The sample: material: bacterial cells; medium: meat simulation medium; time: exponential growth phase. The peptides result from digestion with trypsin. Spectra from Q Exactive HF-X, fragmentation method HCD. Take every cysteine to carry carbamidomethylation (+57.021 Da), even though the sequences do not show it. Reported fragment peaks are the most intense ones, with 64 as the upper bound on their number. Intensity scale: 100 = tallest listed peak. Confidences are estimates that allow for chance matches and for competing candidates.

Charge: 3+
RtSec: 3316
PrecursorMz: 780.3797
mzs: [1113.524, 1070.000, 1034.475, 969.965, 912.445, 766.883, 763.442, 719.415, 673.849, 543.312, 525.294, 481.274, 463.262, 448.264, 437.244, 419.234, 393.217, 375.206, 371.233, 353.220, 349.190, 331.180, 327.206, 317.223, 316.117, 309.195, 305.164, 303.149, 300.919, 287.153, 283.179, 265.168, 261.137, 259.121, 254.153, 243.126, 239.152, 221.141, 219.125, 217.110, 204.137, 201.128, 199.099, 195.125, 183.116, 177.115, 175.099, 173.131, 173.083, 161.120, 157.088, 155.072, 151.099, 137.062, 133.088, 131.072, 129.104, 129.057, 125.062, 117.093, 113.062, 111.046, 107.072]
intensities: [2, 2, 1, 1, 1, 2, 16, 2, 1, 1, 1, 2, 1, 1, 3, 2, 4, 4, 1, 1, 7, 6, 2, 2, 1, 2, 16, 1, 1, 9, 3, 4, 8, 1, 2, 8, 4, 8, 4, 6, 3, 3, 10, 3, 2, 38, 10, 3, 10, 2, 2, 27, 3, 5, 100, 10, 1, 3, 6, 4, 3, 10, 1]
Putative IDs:
1) ISAEDYQADGAHLEDYLMIGK [fairly high]
PTMs: none; Formula: C102H155N25O36S; Monoisotopic mass: 2338.0787 Da; Share of listed intensity explained: 7%; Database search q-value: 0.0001; Measured neutral mass: 2338.117 Da; Residues the ladder does not order: Y6-Q7, A8-D9, G10-L17, G20-K21
Annotation: y(1)-H2O at 129.104; a(2) at 173.131; b(2)-H2O at 183.116; b(2) at 201.128; y(2) at 204.137; b(3)-H2O at 254.153; y(3) at 317.223; y(4) at 448.264; y(12)++ at 673.849; y(14)++ at 766.883; y(16)++ at 912.445; y(17)++ at 969.965; y(18)++ at 1034.475; y(19)++ at 1070.000; y(20)++ at 1113.524